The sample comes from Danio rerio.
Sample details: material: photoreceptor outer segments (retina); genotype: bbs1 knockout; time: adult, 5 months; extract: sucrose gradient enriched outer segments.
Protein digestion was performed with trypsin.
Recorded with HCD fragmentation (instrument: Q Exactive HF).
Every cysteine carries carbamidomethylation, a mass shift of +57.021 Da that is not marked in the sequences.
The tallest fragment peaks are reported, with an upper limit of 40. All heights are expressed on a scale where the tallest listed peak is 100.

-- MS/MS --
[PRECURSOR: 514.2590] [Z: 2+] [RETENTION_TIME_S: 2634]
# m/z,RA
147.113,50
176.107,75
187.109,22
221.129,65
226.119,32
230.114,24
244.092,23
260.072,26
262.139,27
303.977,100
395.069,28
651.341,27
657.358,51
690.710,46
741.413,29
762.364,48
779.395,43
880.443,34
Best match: FTQEFIDK - 99%
Modifications: none
Calculated mass: 1026.5022 Da
Error: +1.2 ppm
Intensity explained: 39%
Backbone bonds with an ion: 5 of 7
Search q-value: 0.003
Protein: Small ribosomal subunit protein uS9m (mrps9, Q0P4B8)
Position in protein: 58-65
Protein's organism: Danio rerio
Annotation: 147.11 -> y1, 221.13 -> a2, 262.14 -> y2, 651.34 -> y5, 762.36 -> y6-17, 779.40 -> y6, 880.44 -> y7